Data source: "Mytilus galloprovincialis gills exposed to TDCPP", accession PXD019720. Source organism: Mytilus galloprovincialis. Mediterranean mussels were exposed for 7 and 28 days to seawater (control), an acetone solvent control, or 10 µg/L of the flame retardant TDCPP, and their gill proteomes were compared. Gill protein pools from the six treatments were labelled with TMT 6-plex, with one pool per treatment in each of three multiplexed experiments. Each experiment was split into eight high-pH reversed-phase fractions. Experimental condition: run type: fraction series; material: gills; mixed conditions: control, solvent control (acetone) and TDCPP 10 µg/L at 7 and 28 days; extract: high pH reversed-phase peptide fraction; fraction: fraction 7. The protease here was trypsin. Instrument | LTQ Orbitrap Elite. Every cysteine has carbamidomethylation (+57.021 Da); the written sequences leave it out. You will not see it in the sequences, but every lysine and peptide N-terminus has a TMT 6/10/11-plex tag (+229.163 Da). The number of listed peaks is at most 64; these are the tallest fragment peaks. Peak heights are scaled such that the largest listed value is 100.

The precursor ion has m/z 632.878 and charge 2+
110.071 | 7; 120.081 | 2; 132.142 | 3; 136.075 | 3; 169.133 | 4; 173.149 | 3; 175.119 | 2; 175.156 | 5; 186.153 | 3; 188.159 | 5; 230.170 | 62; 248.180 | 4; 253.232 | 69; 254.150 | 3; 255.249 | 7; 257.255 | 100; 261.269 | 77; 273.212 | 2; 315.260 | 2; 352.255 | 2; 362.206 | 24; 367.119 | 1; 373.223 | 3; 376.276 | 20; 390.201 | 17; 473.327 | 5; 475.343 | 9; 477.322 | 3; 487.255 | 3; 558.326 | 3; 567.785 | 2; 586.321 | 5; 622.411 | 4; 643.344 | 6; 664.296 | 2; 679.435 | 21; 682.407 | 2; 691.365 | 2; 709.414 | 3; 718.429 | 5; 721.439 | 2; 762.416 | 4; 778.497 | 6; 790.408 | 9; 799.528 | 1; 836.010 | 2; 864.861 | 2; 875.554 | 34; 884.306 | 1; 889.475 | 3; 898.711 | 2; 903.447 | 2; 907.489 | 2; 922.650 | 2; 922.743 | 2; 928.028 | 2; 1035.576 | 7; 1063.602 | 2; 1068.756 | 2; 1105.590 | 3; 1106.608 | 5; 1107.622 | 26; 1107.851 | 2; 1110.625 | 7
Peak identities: 376.276 [y1 +K]; 475.343 [y2 +V]; 622.411 [y3 +F]; 679.435 [y4 +G]; 778.497 [y5 +V]; 875.554 [y6 +P]; 390.201 [b1 +C]; 487.255 [b2 +P]; 586.321 [b3 +V]; 643.344 [b4 +G]; 790.408 [b5 +F]; 889.475 [b6 +V]; 362.206 [a1]; 558.326 [a3]; 762.416 [a5]; 254.150 [int(PVG)]; 120.081 [imm(F)]; 230.170 [tag ion]
Suggested sequence: CPVGFVK (prob. 99%)
PTMs: only the fixed ones | Chemical formula: C53[13C]8H99N11[15N]2O13S | Calculated monoisotopic mass: 1263.7415 Da | Intensity explained: 37% | Protein: C2H2-type domain-containing protein (MGAL_10B001317, A0A8B6G865) | Location: 1194-1200 | Observed mass: 1263.741 Da | Residues whose order the peaks leave open: none